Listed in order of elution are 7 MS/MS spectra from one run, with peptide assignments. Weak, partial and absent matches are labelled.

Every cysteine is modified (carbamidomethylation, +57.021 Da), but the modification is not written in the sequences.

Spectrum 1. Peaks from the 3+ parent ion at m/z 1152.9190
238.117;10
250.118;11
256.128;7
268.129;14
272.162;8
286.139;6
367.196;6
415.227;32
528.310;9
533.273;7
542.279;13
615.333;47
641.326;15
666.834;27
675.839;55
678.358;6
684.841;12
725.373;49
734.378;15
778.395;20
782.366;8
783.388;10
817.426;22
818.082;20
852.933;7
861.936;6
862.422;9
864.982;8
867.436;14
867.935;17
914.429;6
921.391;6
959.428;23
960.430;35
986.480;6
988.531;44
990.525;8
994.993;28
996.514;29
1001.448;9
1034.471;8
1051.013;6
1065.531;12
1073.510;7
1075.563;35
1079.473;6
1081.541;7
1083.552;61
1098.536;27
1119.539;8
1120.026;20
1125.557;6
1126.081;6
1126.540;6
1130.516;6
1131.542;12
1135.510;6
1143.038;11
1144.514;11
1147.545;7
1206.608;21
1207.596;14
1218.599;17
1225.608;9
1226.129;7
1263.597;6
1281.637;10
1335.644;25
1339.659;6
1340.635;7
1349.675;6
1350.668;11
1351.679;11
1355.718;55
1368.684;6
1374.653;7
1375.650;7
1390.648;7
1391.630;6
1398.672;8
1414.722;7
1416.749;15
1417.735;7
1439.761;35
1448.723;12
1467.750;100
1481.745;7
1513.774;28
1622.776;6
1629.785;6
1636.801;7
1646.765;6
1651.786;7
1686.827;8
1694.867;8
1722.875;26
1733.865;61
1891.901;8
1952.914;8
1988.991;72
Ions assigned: 615.333 = y5, 778.395 = y6, 988.531 = y8, 1075.563 = y9, 1206.608 = y10, 1335.644 = y11, 1448.723 = y12, 1636.801 = y14, 1733.865 = y15, 867.436 = y15^2, 1891.901 = y17, 1988.991 = y18, 994.993 = y18^2, 996.514 = b10, 1083.552 = b11, 542.279 = b11^2, 1281.637 = b13, 641.326 = b13^2, 1368.684 = b14, 684.841 = b14^2, 1467.750 = b15, 734.378 = b15^2, 1722.875 = b18, 861.936 = b18^2, 1125.557 = b23^2, 1339.659 = b27^2, 986.480 = y18-NH3^2, 1065.531 = b11-H2O, 533.273 = b11-H2O^2, 1350.668 = b14-H2O, 1351.679 = b14-NH3, 675.839 = b14-H2O^2, 725.373 = b15-H2O^2, 817.426 = b17-H2O^2, 852.933 = b18-H2O^2, 1225.608 = b25-H2O^2, 1439.761 = a15, 1694.867 = a18, 238.117 = int ASP-H2O, 256.128 = int ASP, 268.129 = int SPT-H2O, 286.139 = int SPT, 867.935 = y15^2 13C
Putative peptide: RLHLSSSSGASPTSVPSAPSTLEMSPIYPEIEK via the M+1 peak (prob. 90%)
Share of listed intensity explained: 60% | Backbone bonds with an ion: 15 of 32 | From protein: Innexin (inx, A0A7M7QPW6)

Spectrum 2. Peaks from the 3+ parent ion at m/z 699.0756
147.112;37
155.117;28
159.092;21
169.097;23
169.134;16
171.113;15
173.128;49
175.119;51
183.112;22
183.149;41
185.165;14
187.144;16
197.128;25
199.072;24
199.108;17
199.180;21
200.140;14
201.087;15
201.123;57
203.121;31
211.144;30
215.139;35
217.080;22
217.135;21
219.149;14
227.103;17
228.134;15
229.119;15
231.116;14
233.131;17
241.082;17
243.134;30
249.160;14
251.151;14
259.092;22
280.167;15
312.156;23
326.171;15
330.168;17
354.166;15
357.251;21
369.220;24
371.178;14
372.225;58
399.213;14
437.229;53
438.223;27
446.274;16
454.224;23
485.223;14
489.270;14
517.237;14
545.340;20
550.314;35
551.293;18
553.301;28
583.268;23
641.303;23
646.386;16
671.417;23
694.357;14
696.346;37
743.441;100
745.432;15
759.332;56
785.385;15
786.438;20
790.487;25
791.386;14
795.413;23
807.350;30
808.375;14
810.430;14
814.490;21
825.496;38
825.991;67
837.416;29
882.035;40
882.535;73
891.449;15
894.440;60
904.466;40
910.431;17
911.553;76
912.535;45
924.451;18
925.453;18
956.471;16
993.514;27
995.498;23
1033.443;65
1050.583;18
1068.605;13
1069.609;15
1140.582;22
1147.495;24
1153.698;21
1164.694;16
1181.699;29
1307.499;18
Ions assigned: 175.119 = y1, 446.274 = y4, 545.340 = y5, 646.386 = y6, 743.441 = y7, 372.225 = y7^2, 814.490 = y8, 825.496 = y16^2, 882.035 = y17^2, 217.080 = b2, 330.168 = b3, 1068.605 = b10, 1181.699 = b11, 199.072 = b2-H2O, 312.156 = b3-H2O, 1050.583 = b10-H2O, 1153.698 = a11, 825.991 = y16^2 13C, 882.535 = y17^2 13C, 1069.609 = b10 13C
Putative peptide: ESIIATRPISLPAPTVITGR via the M+3 peak (prob. 99%)
Share of listed intensity explained: 26% | Backbone bonds with an ion: 11 of 19

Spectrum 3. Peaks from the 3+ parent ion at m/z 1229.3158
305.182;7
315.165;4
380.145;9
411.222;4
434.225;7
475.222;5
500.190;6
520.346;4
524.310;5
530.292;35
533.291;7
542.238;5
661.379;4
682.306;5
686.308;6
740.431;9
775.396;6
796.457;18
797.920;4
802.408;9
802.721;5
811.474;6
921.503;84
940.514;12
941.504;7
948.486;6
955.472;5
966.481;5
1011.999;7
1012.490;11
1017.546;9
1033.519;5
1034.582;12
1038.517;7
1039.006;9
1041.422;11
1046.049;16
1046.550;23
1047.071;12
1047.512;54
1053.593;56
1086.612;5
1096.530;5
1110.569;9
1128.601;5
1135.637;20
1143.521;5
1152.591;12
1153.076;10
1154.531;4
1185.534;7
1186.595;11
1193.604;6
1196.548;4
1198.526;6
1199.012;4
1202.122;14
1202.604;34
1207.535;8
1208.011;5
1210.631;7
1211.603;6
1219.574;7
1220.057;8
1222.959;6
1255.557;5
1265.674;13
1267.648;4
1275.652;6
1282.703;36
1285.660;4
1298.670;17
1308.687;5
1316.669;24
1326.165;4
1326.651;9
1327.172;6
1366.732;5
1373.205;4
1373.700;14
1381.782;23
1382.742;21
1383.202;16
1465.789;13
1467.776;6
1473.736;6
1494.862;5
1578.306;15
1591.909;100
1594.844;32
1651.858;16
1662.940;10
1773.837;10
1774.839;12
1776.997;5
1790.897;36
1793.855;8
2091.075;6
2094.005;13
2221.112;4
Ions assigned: 305.182 = y3, 434.225 = y4, 533.291 = y5, 661.379 = y6, 921.503 = y8, 1034.582 = y9, 1135.637 = y10, 1282.703 = y11, 1381.782 = y12, 1494.862 = y13, 1591.909 = y14, 796.457 = y14^2, 1662.940 = y15, 1776.997 = y16, 1017.546 = y18^2, 2091.075 = y19, 1046.049 = y19^2, 1110.569 = y20^2, 1210.631 = y22^2, 1316.669 = y24^2, 1373.205 = y25^2, 1578.306 = y29^2, 315.165 = b3, 530.292 = b5, 740.431 = b7, 811.474 = b8, 940.514 = b9, 1053.593 = b10, 1265.674 = b12, 1366.732 = b13, 1465.789 = b14, 1594.844 = b15, 797.920 = b15^2, 1651.858 = b16, 1011.999 = b19^2, 2094.005 = b20, 1047.512 = b20^2, 1152.591 = b22^2, 1202.122 = b23^2, 1275.652 = b24^2, 1326.165 = b25^2, 1382.742 = b26^2, 1038.517 = b20-H2O^2, 1039.006 = b20-NH3^2, 1193.604 = b23-NH3^2, 1373.700 = b26-H2O^2, 1222.959 = precursor-H2O^3, 411.222 = int PIAE, 524.310 = int PIAEI, 1046.550 = y19^2 13C
Putative peptide: KGESKPIAEIPDTVEGPCNAPIVFTIPYKVEGTK via the M+1 peak (prob. 99%)
Share of listed intensity explained: 67% | Backbone bonds with an ion: 24 of 33

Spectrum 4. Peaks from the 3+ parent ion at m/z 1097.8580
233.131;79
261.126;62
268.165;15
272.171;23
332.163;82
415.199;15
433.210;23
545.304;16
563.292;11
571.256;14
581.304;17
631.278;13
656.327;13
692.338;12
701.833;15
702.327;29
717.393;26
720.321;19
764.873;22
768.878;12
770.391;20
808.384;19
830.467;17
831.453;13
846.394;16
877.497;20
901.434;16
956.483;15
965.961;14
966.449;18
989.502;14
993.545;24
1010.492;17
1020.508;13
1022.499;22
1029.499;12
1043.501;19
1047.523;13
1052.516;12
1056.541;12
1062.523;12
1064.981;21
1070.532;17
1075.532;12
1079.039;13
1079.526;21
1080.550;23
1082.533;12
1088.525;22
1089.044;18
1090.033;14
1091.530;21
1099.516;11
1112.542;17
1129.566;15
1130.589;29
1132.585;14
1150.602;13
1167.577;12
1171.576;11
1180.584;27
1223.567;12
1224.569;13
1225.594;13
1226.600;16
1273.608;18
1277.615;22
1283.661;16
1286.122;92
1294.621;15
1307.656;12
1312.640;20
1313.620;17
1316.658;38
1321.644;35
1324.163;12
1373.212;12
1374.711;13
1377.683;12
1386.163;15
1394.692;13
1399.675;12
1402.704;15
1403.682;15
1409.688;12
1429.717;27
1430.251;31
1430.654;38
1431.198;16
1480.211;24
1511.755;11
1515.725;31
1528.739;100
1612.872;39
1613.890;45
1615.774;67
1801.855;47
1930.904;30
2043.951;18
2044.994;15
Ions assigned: 272.171 = y2, 545.304 = y5, 717.393 = y7, 830.467 = y8, 993.545 = y9, 1130.589 = y10, 1316.658 = y12, 1528.739 = y14, 764.873 = y14^2, 1615.774 = y15, 808.384 = y15^2, 1801.855 = y16, 901.434 = y16^2, 1930.904 = y17, 965.961 = y17^2, 2043.951 = y18, 1022.499 = y18^2, 1079.039 = y19^2, 1129.566 = y20^2, 1286.122 = y23^2, 1321.644 = y24^2, 1386.163 = y25^2, 1480.211 = y27^2, 1515.725 = y28^2, 261.126 = b2, 332.163 = b3, 433.210 = b4, 720.321 = b7, 1070.532 = y19-NH3^2, 1171.576 = y21-NH3^2, 1277.615 = y23-NH3^2, 1312.640 = y24-H2O^2, 268.165 = b3-CH4SO, 415.199 = b4-H2O, 631.278 = b6-H2O, 656.327 = b7-CH4SO, 233.131 = a2, 1091.530 = precursor-H2O^3
Putative peptide: M(ox)IATSEAPDTTLLEWSPDGEHYITATTAPR via the M+1 peak (prob. 99%)
Share of listed intensity explained: 53% | Backbone bonds with an ion: 20 of 29 | From protein: Eukaryotic translation initiation factor 2A (A0A7M6UUZ8)

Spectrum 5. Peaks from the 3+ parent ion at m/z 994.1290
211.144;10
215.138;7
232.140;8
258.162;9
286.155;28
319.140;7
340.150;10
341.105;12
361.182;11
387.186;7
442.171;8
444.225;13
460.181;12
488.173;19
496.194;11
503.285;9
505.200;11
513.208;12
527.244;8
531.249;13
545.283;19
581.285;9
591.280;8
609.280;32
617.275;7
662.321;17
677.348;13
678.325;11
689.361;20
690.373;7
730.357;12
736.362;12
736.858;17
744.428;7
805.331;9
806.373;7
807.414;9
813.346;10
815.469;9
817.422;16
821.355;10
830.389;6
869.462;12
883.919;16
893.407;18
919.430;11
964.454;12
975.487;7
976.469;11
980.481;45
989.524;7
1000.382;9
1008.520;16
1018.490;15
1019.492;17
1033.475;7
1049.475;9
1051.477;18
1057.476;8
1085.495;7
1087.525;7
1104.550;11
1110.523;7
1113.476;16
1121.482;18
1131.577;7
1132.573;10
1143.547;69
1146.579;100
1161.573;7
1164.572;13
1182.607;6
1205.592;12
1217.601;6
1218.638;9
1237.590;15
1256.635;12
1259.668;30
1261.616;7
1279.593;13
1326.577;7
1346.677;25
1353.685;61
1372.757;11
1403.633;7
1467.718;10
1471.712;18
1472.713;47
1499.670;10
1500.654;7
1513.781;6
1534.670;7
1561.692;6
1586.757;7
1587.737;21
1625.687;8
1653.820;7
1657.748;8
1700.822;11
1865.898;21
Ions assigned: 503.285 = y4, 689.361 = y5, 817.422 = y6, 980.481 = y7, 1143.547 = y8, 1256.635 = y9, 1353.685 = y10, 677.348 = y10^2, 1467.718 = y11, 1653.820 = y12, 1865.898 = y14, 1237.590 = y20^2, 319.140 = b3, 505.200 = b5, 1000.382 = b10, 1113.476 = b11, 1625.687 = b15, 813.346 = b15^2, 1205.592 = y20-CH4SO^2, 488.173 = b5-NH3, 1049.475 = b11-CH4SO, 1561.692 = b15-CH4SO, 513.208 = int PDWN, 609.280 = int PGM(ox)GHI
Putative peptide: FGNGEPGM(ox)GHIPDWNPIYYQWEQVK via the M+2 peak (prob. 80%); or FGNGEP(ox)GMGHIPDWNPIYYQWEQVK via the M+2 peak (prob. 15%)
Same sequence; the site is what is uncertain.
From protein: N-sulfoglucosamine sulfohydrolase (100119668, A0A7M7GF08)

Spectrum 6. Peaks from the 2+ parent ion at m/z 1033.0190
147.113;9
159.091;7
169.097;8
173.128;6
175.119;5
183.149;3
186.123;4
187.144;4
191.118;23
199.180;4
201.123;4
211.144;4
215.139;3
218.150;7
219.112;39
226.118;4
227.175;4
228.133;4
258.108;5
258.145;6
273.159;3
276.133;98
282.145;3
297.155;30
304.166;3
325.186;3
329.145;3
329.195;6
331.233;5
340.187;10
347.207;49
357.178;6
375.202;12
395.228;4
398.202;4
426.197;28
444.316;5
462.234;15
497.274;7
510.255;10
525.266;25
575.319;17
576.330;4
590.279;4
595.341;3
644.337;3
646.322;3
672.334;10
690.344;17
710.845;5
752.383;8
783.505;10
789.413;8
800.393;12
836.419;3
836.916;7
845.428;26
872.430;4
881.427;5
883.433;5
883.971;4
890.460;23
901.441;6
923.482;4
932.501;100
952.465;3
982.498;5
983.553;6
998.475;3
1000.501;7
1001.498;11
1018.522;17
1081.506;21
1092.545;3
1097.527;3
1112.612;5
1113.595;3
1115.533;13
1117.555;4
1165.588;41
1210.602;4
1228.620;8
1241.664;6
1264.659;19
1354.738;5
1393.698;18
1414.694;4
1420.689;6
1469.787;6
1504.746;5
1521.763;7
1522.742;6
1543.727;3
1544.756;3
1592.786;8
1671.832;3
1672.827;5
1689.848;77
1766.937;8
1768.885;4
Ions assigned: 147.113 = y1, 462.234 = y3, 575.319 = y4, 690.344 = y5, 789.413 = y6, 890.460 = y7, 1018.522 = y8, 1165.588 = y9, 1264.659 = y10, 1393.698 = y11, 1521.763 = y12, 1592.786 = y13, 1689.848 = y14, 845.428 = y14^2, 219.112 = b2, 276.133 = b3, 375.202 = b4, 800.393 = b8, 258.145 = y2-H2O, 672.334 = y5-H2O, 1000.501 = y8-H2O, 1001.498 = y8-NH3, 752.383 = y12-H2O^2, 1671.832 = y14-H2O, 1672.827 = y14-NH3, 836.419 = y14-H2O^2, 836.916 = y14-NH3^2, 191.118 = a2, 347.207 = a4, 169.097 = int PA, 173.128 = int TV-CO, 201.123 = int TV, 258.108 = int QE, 297.155 = int PAQ, 304.166 = int FGV, 325.186 = int GVPA, 329.145 = int AQE, 357.178 = int QEV, 426.197 = int PAQE, 525.266 = int PAQEV, 159.091 = imm. W
Putative peptide: AFGVPAQEVFQTVDLWEK via the M+1 peak (prob. 90%)
Share of listed intensity explained: 64% | Backbone bonds with an ion: 15 of 17 | From protein: Transgelin (100123559, A0A7M7G979)

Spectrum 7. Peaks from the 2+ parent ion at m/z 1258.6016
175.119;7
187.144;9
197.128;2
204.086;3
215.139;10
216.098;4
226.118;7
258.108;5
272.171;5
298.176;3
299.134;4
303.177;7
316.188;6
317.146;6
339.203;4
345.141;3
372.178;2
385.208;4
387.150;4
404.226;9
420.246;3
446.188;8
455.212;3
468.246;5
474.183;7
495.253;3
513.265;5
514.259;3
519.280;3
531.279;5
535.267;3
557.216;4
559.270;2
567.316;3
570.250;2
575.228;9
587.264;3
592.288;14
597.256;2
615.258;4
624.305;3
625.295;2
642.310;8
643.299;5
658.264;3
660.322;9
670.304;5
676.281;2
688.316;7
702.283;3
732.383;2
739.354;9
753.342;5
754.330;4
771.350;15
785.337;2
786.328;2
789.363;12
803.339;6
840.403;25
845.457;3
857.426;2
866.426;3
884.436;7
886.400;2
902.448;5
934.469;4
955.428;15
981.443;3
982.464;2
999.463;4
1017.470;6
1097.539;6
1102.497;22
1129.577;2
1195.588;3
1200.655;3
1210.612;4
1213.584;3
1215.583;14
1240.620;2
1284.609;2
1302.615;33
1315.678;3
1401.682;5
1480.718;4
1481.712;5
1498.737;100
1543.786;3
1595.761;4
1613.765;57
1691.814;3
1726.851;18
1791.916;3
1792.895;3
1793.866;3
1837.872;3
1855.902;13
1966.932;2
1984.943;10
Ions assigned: 175.119 = y1, 303.177 = y3, 404.226 = y4, 535.267 = y5, 592.288 = y6, 739.354 = y7, 840.403 = y8, 955.428 = y9, 1102.497 = y10, 1215.583 = y11, 1302.615 = y12, 1401.682 = y13, 1498.737 = y14, 1613.765 = y15, 1726.851 = y16, 1855.902 = y17, 1984.943 = y18, 215.139 = b2, 316.188 = b3, 531.279 = b5, 660.322 = b6, 789.363 = b7, 902.448 = b8, 1017.470 = b9, 1213.584 = b11, 1284.609 = y12-H2O, 1480.718 = y14-H2O, 1481.712 = y14-NH3, 1595.761 = y15-H2O, 1837.872 = y17-H2O, 1966.932 = y18-H2O, 197.128 = b2-H2O, 298.176 = b3-H2O, 385.208 = b4-H2O, 513.265 = b5-H2O, 642.310 = b6-H2O, 643.299 = b6-NH3, 771.350 = b7-H2O, 884.436 = b8-H2O, 999.463 = b9-H2O, 1195.588 = b11-H2O, 187.144 = a2, 216.098 = int SQ, 258.108 = int QE, 299.134 = int TSQ-H2O, 317.146 = int TSQ, 345.141 = int SQE, 372.178 = int EEI, 387.150 = int QEE, 446.188 = int TSQE, 455.212 = int EIDP, 474.183 = int SQEE
Putative peptide: TITSQEEIDPVSLFDTFGMTGAR via the M+1 peak (prob. 99%)
Share of listed intensity explained: 77% | Backbone bonds with an ion: 19 of 22

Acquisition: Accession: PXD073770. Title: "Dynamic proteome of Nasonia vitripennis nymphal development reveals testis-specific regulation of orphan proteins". Sample: Nasonia vitripennis. Digestion of the proteins employed trypsin. Data were collected on Q Exactive HF.